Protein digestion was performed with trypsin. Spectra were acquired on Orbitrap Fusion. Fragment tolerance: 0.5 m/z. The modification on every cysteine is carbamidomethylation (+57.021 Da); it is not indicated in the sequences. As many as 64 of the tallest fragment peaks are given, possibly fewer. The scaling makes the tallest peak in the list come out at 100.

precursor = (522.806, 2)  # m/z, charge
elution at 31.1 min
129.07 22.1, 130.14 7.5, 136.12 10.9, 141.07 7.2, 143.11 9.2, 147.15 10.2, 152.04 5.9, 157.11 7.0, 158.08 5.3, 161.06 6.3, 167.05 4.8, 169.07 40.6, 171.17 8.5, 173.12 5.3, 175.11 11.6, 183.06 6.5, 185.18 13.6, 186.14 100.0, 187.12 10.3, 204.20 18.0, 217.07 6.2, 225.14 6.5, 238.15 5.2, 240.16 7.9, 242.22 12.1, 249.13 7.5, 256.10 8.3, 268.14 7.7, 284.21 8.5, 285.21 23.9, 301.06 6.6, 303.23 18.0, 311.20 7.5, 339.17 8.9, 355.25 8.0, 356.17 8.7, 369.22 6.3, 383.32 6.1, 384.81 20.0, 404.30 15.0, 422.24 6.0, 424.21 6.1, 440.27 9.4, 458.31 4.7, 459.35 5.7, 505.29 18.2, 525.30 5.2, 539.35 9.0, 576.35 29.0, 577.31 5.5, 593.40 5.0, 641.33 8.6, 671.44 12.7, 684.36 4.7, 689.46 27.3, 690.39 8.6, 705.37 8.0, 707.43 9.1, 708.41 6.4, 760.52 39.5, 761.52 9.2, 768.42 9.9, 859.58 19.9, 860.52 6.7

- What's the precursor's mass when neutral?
  Mass (neutral) 1043.597 Da, computed as (m/z − 1.00728) × 2.

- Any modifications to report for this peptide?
  No, there is none to report.

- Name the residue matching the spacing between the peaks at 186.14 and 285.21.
  That is a gap of 99.07, so it matches valine (V) (residue mass 99.07).

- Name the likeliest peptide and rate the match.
  GQVAIATTVGK - confident, 99%

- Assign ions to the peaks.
  129.07,y1-H2O
147.15,y1
169.07,b2-NH3
186.14,b2
204.20,y2
268.14,b3-NH3
285.21,b3
303.23,y3
339.17,b4-NH3
356.17,b4
404.30,y4
505.29,y5
576.35,y6
577.31,y6 iso1
641.33,b7
671.44,y7-H2O
689.46,y7
690.39,y7 iso1
760.52,y8
761.52,y8 iso1
859.58,y9
860.52,y9 iso1

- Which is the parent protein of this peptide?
  Putative gluconeogenesis factor (MSMEI_3002, I7G8D5), residues 153 to 163.

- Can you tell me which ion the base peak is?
  m/z 186.14, ion b2, the first 2 residues (GQ), charge 1+.